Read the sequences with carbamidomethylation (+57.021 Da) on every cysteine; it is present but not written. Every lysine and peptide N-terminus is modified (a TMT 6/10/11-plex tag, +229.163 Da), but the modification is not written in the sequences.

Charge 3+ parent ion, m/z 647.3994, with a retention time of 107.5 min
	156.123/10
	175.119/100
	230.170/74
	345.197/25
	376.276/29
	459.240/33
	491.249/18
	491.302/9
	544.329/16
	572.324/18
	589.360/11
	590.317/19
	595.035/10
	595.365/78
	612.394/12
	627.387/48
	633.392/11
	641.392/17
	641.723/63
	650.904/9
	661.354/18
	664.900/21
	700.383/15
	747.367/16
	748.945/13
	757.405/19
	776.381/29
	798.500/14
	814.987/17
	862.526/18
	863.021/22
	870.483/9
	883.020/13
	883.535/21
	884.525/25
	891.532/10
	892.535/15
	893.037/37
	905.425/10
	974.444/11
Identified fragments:
  175.119 y1 +R
  612.394 y5
  798.500 y12^2
  345.197 b1 +D
  459.240 b2 +N
  572.324 b3 +I
  700.383 b4 +Q
  757.405 b5 +G
  870.483 b6 +I
  664.900 b8^2 +TK
  748.945 b10^2 +PA
  883.535 b12^2 +IR
  595.365 y5-NH3
  544.329 a3
  641.392 precursor-H2O^3
  641.723 precursor-NH3^3
  230.170 cleaved tag
Best hit: DNIQGITKPAIRR
Reliability: 99%
Lower-ranked matches: nothing close
Chemical formula: C79[13C]8H152N24[15N]2O23
Explained intensity: 57%
Backbone bonds with an ion: 9 of 12
Source protein: Histone H4 (H4C1, P62805)

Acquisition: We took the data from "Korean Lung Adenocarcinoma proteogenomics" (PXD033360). The origin of the sample is Homo sapiens. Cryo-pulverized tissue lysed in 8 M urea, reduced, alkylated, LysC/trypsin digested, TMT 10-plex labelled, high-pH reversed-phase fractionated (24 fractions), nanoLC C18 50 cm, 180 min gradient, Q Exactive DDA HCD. Recorded for this sample: material: lung tissue; clinical group: never-smoker lung adenocarcinoma without EGFR or ALK alteration; extract: tryptic peptides, high-pH reversed-phase fraction, global proteome; fraction: 10. Digestion of the proteins employed trypsin. Data were collected with HCD fragmentation on Q Exactive.